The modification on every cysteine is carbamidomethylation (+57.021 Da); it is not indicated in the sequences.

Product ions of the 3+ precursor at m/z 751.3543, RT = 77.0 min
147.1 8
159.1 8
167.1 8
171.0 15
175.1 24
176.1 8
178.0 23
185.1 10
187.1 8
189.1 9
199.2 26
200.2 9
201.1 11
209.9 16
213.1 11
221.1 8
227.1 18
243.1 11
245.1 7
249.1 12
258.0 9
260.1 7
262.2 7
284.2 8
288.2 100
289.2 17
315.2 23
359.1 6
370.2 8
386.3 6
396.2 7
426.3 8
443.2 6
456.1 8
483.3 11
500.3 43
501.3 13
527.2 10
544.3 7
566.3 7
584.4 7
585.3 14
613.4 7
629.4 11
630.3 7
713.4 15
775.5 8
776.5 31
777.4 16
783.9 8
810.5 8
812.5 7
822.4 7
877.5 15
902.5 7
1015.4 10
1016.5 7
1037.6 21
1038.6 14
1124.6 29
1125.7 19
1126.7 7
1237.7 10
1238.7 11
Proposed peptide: TSAGNIGEDGILSCTFEPDIR, probability 99%
Modified residues: only the fixed ones
Molecular formula: C94H150N26O36S
Precursor mass error: -0.7 ppm
Matched intensity: 56%
Bond coverage: 14 of 20
Neutral mass: 2251.041 Da
Termini: one end was not made by the enzyme
Residues the ladder does not order: T1-S2, N5-I6, G7-G10, P18-D19
Assigned peaks:
159.1  b4 2+
175.1  y1
189.1  b2
260.1  b3
288.2  y2
315.2  y5 2+
386.3  y3-NH3
483.3  y4-NH3
500.3  y4
501.3  y4 isotope
527.2  b6-NH3
544.3  b6
584.4  b7-NH3
629.4  y5
713.4  b8-NH3
776.5  y6
777.4  y6 isotope
812.5  b16 2+
877.5  y7
902.5  b10
1015.4  b11
1016.5  b11 isotope
1037.6  y8
1038.6  y8 isotope
1124.6  y9
1125.7  y9 isotope
1237.7  y10

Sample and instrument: The digestion used trypsin. Tandem mass spectra were obtained by HCD. Low-resolution MS/MS; allow 0.5 m/z on fragment masses.